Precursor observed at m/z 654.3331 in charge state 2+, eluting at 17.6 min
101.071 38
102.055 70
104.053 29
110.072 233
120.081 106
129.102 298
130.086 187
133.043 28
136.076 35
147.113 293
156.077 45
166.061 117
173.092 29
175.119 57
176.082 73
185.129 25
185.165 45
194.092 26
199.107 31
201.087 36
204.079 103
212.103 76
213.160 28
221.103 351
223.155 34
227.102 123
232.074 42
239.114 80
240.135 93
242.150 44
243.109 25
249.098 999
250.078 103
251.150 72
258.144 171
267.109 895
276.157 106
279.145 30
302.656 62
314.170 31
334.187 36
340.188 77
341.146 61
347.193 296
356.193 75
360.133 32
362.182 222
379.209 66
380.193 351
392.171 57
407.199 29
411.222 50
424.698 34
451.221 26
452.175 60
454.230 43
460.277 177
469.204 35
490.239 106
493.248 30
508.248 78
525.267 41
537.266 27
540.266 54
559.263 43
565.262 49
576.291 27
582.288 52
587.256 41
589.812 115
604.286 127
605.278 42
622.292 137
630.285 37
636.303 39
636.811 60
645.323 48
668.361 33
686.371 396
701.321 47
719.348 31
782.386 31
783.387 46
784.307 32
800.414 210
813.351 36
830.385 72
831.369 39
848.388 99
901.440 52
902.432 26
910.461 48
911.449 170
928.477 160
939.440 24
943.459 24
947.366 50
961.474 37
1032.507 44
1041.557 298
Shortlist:
1) EHLQNPEIAEK (prob. 99%)
Mods: none; Calculated monoisotopic mass: 1306.6517 Da; Intensity explained: 77%; Backbone bonds with an ion: 10 of 10; Source protein: Stress-induced-phosphoprotein 1 (EmuJ_000264900, A0A087W2F4); Protein positions: 545-555; Measured neutral mass: 1306.652 Da; Residues whose order the peaks leave open: none
Assigned peaks: b2-H2O = 249.098, b2 = 267.109, y6 = 686.371, b3 = 380.193, y9 = 1041.557, y1-H2O = 129.102, y3 = 347.193, y1 = 147.113, imm H = 110.072, b3-H2O = 362.182, y7 = 800.414, y1-NH3 = 130.086, y4 = 460.277, y2-H2O = 258.144, y8-NH3 = 911.449, y8 = 928.477, b5 = 622.292, b5-H2O = 604.286, internal PE = 227.102, y10^2 = 589.812, y2 = 276.157, b4-H2O = 490.239, b7 = 848.388, a2 = 239.114, b4 = 508.248, internal PEI = 340.188, internal NP = 212.103, internal LQN = 356.193, b7-H2O = 830.385, internal HL = 251.150, a1 = 102.055, internal HLQ = 379.209, internal NPE = 341.146, internal PEIAE = 540.266, internal PEIA = 411.222, y8-H2O = 910.461, precursor-H2O^2 = 645.323, y7-NH3 = 783.387, internal LQ = 242.150, b9 = 1032.507, internal NPEI = 454.230, b7-NH3 = 831.369, imm Q = 101.071, b8 = 961.474, internal AE = 201.087, internal QNPE = 469.204, b7^2 = 424.698, internal HL-CO = 223.155, y6-H2O = 668.361, internal PE-CO = 199.107, b6 = 719.348, internal EIA = 314.170, internal HLQN = 493.248, internal AE-CO = 173.092, internal QN = 243.109, internal IA = 185.129, b8-H2O = 943.459

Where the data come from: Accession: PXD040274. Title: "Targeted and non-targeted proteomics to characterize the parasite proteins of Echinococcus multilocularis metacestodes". Biological source: Echinococcus multilocularis. Recorded for this sample: material: metacestode vesicle tissue; method: nanoLC C18, Q Exactive, data-dependent label-free. The proteins underwent trypsin digestion. Ions fragmented via HCD.